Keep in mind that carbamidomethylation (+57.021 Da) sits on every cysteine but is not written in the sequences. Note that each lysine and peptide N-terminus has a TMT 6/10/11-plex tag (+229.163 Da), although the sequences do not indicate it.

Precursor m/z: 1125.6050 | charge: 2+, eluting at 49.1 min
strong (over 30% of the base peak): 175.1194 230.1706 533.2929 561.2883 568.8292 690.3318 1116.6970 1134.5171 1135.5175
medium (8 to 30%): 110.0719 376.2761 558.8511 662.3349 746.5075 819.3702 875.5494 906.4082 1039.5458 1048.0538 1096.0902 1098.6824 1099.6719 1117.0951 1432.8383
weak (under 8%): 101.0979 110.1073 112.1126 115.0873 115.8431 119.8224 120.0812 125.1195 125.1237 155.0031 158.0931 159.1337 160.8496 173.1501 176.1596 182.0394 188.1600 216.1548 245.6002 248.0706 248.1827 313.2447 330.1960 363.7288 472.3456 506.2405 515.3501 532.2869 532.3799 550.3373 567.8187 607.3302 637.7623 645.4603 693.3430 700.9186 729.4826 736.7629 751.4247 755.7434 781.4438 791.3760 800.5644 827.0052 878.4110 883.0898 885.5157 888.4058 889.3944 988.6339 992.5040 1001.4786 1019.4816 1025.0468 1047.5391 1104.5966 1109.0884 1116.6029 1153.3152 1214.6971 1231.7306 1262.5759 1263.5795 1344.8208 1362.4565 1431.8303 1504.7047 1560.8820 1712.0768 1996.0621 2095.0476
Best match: N[-17.0265]AYEESLDQLETLKR
Match probability: 70%
Measured neutral mass: 2249.195 Da
Matched peaks: y_1 +R at 175.1194; y_2 +K at 532.3799; y_3 +L at 645.4603; y_4 +T at 746.5075; y_5 +E at 875.5494; y_6 +L at 988.6339; y_7 +Q at 1116.6970; y_7²⁺ at 558.8511; y_8 +D at 1231.7306; y_9 +L at 1344.8208; y_10 +S at 1431.8303; y_11 +E at 1560.8820; b_3 +N[-17.0265]AY at 561.2883; b_4 +E at 690.3318; b_5 +E at 819.3702; b_6 +S at 906.4082; b_7 +L at 1019.4816; b_8 +D at 1134.5171; b_9 +Q at 1262.5759; b_11 +LE at 1504.7047; y_1-NH3 at 158.0931; y_2-NH3 at 515.3501; y_4-NH3 at 729.4826; y_7-H2O at 1098.6824; y_7-NH3 at 1099.6719; y_7-NH3²⁺ at 550.3373; y_8-NH3 at 1214.6971; b_6-H2O at 888.4058; b_6-NH3 at 889.3944; b_7-H2O at 1001.4786; a_3 at 533.2929; a_4 at 662.3349; a_5 at 791.3760; a_6 at 878.4110; precursor-H2O²⁺ at 1116.6029; precursor-NH3²⁺ at 1117.0951; intact tag at 230.1706; b_8 M+1 at 1135.5175; b_9 M+1 at 1263.5795

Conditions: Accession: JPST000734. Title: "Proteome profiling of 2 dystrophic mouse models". Derived from Mus musculus. The protease here was trypsin. Spectra from Q Exactive, fragmentation method HCD.